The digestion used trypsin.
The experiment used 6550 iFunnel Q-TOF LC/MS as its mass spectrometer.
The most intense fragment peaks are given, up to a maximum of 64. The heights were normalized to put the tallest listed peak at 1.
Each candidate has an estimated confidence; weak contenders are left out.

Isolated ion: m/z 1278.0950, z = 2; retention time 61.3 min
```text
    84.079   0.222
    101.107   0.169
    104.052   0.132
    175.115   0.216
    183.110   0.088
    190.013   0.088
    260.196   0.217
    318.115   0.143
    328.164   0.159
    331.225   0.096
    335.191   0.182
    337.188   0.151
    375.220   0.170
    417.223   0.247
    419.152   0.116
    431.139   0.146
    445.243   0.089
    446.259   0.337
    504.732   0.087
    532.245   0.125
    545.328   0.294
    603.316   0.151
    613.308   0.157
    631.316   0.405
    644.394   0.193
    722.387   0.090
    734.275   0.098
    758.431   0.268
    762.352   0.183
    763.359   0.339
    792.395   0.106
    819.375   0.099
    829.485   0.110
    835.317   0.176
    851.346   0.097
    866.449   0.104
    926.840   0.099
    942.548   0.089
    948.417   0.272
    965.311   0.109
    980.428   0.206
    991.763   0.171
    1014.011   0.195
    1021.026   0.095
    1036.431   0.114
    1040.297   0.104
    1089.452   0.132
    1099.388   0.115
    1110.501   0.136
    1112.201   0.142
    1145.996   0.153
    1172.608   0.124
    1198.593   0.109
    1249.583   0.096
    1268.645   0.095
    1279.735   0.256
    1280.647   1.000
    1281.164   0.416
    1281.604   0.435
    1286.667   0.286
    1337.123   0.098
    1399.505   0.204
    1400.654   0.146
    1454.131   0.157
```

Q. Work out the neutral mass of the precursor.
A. Using (m/z − 1.00728) × 2, the mass is 2554.175 Da.

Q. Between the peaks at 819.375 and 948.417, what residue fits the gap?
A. The interval measures 129.042 and matches glutamate (E), residue mass 129.043.

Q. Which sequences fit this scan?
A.
#1 LTMADVMGESAYNDDLANVVADLK (prob. 0.99)

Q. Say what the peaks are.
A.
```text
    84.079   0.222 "immonium K-NH3"
    101.107   0.169 "immonium K"
    104.052   0.132 "immonium M"
    175.115   0.216 "n/a"
    183.110   0.088 "n/a"
    190.013   0.088 "n/a"
    260.196   0.217 "y2"
    318.115   0.143 "n/a"
    328.164   0.159 "b3-H2O"
    331.225   0.096 "n/a"
    335.191   0.182 "n/a"
    337.188   0.151 "n/a"
    375.220   0.170 "y3"
    417.223   0.247 "b4"
    419.152   0.116 "n/a"
    431.139   0.146 "n/a"
    445.243   0.089 "n/a"
    446.259   0.337 "y4"
    504.732   0.087 "n/a"
    532.245   0.125 "b5"
    545.328   0.294 "y5"
    603.316   0.151 "a6"
    613.308   0.157 "b6-H2O"
    631.316   0.405 "b6"
    644.394   0.193 "y6"
    722.387   0.090 "n/a"
    734.275   0.098 "n/a"
    758.431   0.268 "y7"
    762.352   0.183 "b7"
    763.359   0.339 "n/a"
    792.395   0.106 "n/a"
    819.375   0.099 "b8"
    829.485   0.110 "y8"
    835.317   0.176 "n/a"
    851.346   0.097 "n/a"
    866.449   0.104 "n/a"
    926.840   0.099 "n/a"
    942.548   0.089 "y9"
    948.417   0.272 "b9"
    965.311   0.109 "n/a"
    980.428   0.206 "n/a"
    991.763   0.171 "n/a"
    1014.011   0.195 "n/a"
    1021.026   0.095 "n/a"
    1036.431   0.114 "n/a"
    1040.297   0.104 "n/a"
    1089.452   0.132 "n/a"
    1099.388   0.115 "n/a"
    1110.501   0.136 "n/a"
    1112.201   0.142 "n/a"
    1145.996   0.153 "n/a"
    1172.608   0.124 "y11"
    1198.593   0.109 "n/a"
    1249.583   0.096 "n/a"
    1268.645   0.095 "y12-H2O"
    1279.735   0.256 "n/a"
    1280.647   1.000 "n/a"
    1281.164   0.416 "n/a"
    1281.604   0.435 "n/a"
    1286.667   0.286 "y12"
    1337.123   0.098 "n/a"
    1399.505   0.204 "n/a"
    1400.654   0.146 "n/a"
    1454.131   0.157 "n/a"
```

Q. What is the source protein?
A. Arginine--tRNA ligase (argS, Q88CU1), residues 252 to 275.